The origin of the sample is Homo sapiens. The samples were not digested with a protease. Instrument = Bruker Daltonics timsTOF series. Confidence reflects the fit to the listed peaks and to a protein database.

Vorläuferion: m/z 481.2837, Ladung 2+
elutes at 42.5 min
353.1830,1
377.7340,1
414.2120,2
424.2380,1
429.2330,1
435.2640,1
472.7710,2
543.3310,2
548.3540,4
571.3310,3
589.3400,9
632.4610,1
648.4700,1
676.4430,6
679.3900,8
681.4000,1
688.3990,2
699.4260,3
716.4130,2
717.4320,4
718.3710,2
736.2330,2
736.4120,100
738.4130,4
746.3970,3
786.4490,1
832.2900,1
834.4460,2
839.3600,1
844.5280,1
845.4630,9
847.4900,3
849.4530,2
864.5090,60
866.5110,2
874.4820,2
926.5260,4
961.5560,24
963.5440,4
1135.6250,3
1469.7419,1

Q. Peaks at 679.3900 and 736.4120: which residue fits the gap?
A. The gap equals 57.0220 and corresponds to glycine (G), which has a residue mass of 57.0215.

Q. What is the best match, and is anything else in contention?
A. {"PKGMLLRF": "99%"}

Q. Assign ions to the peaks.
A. 736.41: y6 | 864.51: y7 | 961.56: parent | 679.39: y5 | 548.35: y4 | 847.49: y7-NH3 | 414.21: b4 | 472.77: parent-NH3 2+ | 435.26: y3 | 424.24: y7-NH3 2+

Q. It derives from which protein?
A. Eukaryotic translation initiation factor 4 gamma 2 (EIF4G2, P78344), residues 844 to 851.